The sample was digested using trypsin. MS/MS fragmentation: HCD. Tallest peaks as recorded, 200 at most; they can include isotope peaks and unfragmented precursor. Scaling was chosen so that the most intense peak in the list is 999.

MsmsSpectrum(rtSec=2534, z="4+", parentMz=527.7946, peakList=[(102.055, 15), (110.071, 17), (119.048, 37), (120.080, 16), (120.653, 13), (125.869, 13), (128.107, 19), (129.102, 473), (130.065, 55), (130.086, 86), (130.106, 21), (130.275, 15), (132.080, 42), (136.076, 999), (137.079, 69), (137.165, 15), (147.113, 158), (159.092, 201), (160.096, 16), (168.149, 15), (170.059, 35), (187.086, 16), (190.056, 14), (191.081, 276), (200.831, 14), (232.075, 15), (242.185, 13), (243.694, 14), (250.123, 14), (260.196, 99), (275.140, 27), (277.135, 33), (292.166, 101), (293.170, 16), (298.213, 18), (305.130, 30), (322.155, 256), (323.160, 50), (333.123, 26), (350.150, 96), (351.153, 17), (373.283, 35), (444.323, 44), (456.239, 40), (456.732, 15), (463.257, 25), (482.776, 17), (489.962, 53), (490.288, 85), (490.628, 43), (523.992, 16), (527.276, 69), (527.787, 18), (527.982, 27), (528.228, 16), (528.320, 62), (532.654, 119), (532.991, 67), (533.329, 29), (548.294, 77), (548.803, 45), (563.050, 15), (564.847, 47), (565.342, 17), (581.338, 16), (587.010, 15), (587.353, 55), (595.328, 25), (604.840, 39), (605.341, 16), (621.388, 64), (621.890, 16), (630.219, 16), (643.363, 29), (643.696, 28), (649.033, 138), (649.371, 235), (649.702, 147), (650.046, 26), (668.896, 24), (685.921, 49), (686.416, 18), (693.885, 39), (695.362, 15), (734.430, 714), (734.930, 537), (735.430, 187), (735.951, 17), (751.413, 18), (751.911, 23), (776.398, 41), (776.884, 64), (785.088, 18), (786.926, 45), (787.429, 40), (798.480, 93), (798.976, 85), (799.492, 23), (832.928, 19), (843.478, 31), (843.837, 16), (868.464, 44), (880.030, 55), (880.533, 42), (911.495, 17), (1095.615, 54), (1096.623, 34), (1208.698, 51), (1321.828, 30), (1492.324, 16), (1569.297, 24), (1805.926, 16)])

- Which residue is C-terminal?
  K, lysine.

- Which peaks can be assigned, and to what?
  136.076 -> immonium Y; 734.430 -> y13^2+; 734.930 -> y13^2+ M+1; 129.102 -> y1-H2O; 322.155 -> a2; 649.371 -> y16^3+ M+1; 159.092 -> immonium W; 735.430 -> y13^2+ M+2; 147.113 -> y1; 649.702 -> y16^3+ M+2; 649.033 -> y16^3+; 532.654 -> y14^3+; 292.166 -> internal YK; 260.196 -> y2; 350.150 -> b2; 798.480 -> y14^2+; 130.086 -> y1-NH3; 798.976 -> y14^2+ M+1; 137.079 -> immonium Y M+1; 532.991 -> y14^3+ M+1; 621.388 -> y11^2+; 489.962 -> y13^3+; 323.160 -> a2 M+1; 564.847 -> y10^2+; 444.323 -> y4; 776.398 -> b12^2+; 373.283 -> y3; 533.329 -> y14^3+ M+2; 130.106 -> y1-H2O M+1; 832.928 -> b13^2+; 298.213 -> internal IAL; 351.153 -> b2 M+1; 293.170 -> internal YK M+1; 160.096 -> immonium W M+1; 621.890 -> y11^2+ M+1; 102.055 -> immonium E; 587.010 -> y15^3+; 242.185 -> y2-H2O

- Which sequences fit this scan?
    YWYKPEISREQAIALLK (prob. 0.99)

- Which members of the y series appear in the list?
  y1, y2, y3, y4, y10, y11, y13, y14, y15 and y16.

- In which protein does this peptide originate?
  Tensin-1 (TNS1, Q9HBL0), residues 1566 to 1582.

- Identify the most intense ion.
  The ion immonium Y accounts for m/z 136.076: the immonium ion of tyrosine.